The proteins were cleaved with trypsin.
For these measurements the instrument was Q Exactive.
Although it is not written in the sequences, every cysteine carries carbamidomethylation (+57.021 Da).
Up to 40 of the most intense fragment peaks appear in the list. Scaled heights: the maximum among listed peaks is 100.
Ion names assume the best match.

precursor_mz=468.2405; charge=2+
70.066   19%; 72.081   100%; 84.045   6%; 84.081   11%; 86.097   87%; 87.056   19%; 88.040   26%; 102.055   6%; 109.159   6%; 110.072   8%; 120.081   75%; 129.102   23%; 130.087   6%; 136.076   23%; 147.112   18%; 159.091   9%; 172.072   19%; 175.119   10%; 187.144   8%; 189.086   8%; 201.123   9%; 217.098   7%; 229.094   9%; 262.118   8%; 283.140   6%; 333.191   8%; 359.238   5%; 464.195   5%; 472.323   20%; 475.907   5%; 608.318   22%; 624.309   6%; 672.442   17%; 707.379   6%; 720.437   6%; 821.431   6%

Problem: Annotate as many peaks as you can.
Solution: y1+ 147.112, y2+ 333.191, y5+ 608.318, y6+ 707.379, y8+ 821.431, b2+ 172.072, b3+ 229.094, y1-H2O+ 129.102, y1-NH3+ 130.087, a1+ 87.056, immonium V 72.081, immonium K-NH3 84.081, immonium F 120.081, immonium W 159.091

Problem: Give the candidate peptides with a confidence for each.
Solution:
#1 NGGVGAFWK (99%)

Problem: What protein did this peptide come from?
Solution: Mitochondrial carrier protein (THAPSDRAFT_21069, B8BSF4, Thalassiosira pseudonana), residues 54 to 62.

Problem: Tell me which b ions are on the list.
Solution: b2 and b3.